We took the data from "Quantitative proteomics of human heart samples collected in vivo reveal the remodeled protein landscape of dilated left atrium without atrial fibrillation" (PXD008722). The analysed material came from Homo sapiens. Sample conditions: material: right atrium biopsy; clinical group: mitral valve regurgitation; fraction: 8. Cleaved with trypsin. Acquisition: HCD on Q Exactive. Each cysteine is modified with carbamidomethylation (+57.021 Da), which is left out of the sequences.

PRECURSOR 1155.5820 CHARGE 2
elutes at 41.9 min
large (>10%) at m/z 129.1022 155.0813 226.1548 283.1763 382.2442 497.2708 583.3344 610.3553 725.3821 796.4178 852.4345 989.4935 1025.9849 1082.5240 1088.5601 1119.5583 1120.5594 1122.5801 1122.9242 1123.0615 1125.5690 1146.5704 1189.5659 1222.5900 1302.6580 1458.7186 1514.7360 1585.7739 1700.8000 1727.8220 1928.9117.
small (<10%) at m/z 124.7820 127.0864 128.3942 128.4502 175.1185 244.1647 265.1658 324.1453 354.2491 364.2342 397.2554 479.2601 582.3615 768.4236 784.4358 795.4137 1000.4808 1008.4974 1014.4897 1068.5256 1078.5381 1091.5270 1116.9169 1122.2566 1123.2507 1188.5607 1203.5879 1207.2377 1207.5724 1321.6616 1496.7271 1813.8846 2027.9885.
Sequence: GPKVDIDAPDVDVHGPDWHLK
Match confidence: 0.99
PTMs: none
Formula: C104H156N28O32
Precursor error: +2.3 ppm
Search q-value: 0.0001
Protein match: Neuroblast differentiation-associated protein AHNAK (AHNAK, Q09666)
Species: Homo sapiens
Neutral mass: 2309.149 Da
Residues whose order the peaks leave open: G1-P2, P9-D10, P16-D17
Identified fragments:
mz,ion
127.0864,a2+
129.1022,y1-H2O+
155.0813,b2+
226.1548,internal PK
265.1658,b3-H2O+
283.1763,b3+
324.1453,internal WH
354.2491,a4+
364.2342,b4-H2O+
382.2442,b4+
397.2554,y3+
479.2601,b5-H2O+
497.2708,b5+
582.3615,a6+
583.3344,y4+
610.3553,b6+
725.3821,b7+
768.4236,a8+
795.4137,y6+
796.4178,b8+
852.4345,y7+
989.4935,y8+
1008.4974,b10+
1014.4897,y18++
1025.9849,b19++
1078.5381,y19++
1082.5240,b20++
1088.5601,y9+
1146.5704,prec-H2O++
1203.5879,y10+
1222.5900,b12+
1302.6580,y11+
1321.6616,b13+
1458.7186,b14+
1496.7271,y13-H2O+
1514.7360,y13+
1585.7739,y14+
1700.8000,y15+
1727.8220,b17+
1813.8846,y16+
1928.9117,y17+
2027.9885,y18+